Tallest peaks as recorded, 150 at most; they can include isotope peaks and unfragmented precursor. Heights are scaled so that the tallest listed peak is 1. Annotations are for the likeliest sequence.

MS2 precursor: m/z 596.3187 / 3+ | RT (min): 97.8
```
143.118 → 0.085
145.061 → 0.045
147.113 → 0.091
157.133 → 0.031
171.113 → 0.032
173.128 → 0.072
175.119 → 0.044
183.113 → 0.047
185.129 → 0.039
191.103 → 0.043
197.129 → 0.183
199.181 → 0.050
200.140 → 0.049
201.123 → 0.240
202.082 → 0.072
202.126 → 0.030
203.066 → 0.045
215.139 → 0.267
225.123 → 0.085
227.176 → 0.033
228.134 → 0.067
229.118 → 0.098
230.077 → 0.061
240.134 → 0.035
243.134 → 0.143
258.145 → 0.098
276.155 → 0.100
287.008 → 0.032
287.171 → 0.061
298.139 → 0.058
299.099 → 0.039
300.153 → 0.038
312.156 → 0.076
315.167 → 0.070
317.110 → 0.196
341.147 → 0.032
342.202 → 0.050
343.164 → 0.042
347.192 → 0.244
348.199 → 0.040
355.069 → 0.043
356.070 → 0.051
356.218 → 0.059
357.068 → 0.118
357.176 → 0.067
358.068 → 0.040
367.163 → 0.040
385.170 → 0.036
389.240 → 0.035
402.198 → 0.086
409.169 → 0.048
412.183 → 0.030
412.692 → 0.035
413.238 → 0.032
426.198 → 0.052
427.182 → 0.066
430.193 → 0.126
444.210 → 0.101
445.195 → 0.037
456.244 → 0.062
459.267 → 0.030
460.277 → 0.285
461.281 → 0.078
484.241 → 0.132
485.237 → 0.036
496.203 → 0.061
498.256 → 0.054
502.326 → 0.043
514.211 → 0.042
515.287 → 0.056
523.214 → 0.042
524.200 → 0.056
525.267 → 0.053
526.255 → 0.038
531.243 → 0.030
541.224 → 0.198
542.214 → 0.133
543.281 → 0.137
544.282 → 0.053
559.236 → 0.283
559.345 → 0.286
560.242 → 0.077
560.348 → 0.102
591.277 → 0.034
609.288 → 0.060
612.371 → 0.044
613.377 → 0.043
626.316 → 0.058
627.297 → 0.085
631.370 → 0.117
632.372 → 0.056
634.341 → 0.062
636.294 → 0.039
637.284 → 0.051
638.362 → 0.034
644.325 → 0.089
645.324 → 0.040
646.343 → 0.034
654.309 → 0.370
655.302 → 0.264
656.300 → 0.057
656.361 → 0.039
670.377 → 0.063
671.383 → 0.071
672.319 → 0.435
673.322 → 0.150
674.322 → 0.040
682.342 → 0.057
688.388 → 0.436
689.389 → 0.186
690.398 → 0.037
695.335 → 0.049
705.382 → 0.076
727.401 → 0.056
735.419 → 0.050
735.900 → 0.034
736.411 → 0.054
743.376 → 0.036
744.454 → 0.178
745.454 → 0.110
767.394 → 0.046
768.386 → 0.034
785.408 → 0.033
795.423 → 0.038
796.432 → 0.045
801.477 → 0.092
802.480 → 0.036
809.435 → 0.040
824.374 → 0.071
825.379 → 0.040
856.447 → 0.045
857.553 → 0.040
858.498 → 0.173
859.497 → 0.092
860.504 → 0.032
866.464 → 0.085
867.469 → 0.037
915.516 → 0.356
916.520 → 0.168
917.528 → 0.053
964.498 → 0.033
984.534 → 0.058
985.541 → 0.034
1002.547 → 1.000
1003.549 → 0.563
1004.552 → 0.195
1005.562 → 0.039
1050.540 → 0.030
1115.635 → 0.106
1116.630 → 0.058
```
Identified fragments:
  147.113 y1 +K
  276.155 y2 +E
  347.192 y3 +A
  460.277 y4 +L
  559.345 y5 +V
  688.388 y6 +E
  801.477 y7 +L
  858.498 y8 +G
  915.516 y9 +G
  1002.547 y10 +S
  1115.635 y11 +I
  243.134 b2 +EL
  445.195 b4 +SD
  559.236 b5 +N
  672.319 b6 +I
  785.408 b7 +I
  258.145 y2-H2O
  670.377 y6-H2O
  984.534 y10-H2O
  225.123 b2-H2O
  312.156 b3-H2O
  427.182 b4-H2O
  541.224 b5-H2O
  542.214 b5-NH3
  654.309 b6-H2O
  767.394 b7-H2O
  215.139 a2
  531.243 a5
  644.325 a6
  143.118 internal GL-CO
  145.061 internal SG
  157.133 internal LA-CO
  171.113 internal GL
  173.128 internal LS-CO
  183.113 internal LS-H2O
  185.129 internal LA
  199.181 internal II-CO
  200.140 internal NI-CO
  201.123 internal LS
  202.082 internal SGG
  203.066 internal SD
  227.176 internal II
  228.134 internal NI
  229.118 internal EV
  230.077 internal DN
  299.099 internal SDN-H2O
  300.153 internal GLE
  315.167 internal ISGG
  317.110 internal SDN
  342.202 internal LEV
  343.164 internal DNI
  357.176 internal GGLE
  413.238 internal EVLA
  430.193 internal LSDN
  456.244 internal DNII
  202.126 internal LS M+1
  348.199 y3 M+1
  461.281 y4 M+1
  560.242 b5 M+1
  560.348 y5 M+1
  645.324 a6 M+1
  673.322 b6 M+1
  674.322 b6 M+2
  689.389 y6 M+1
  690.398 y6 M+2
  802.480 y7 M+1
  859.497 y8 M+1
  860.504 y8 M+2
  916.520 y9 M+1
  917.528 y9 M+2
  985.541 y10-H2O M+1
  1003.549 y10 M+1
  1004.552 y10 M+2
  1005.562 y10 M+3
  1116.630 y11 M+1
Best hit: ELSDNIISGGLEVLAEK
Conf.: very high
Share of listed intensity explained: 68%
Cleavages seen: 14 of 16
From protein: Acidic leucine-rich nuclear phosphoprotein 32 family member E (ANP32E, Q9BTT0)
Measured neutral mass: 1785.934 Da
Order taken from the database: E1-L2, S3-D4

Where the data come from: Source organism: Homo sapiens. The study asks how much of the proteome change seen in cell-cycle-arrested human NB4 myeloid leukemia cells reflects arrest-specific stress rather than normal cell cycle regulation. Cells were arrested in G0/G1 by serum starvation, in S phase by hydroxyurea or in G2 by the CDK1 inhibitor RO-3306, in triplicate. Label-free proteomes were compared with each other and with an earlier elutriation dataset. Sample conditions: strain: NB4; material: cells; medium: RPMI-1640; method: label-free nanoLC-MS/MS, Q Exactive, Top10 HCD. Fragment ions were generated by HCD.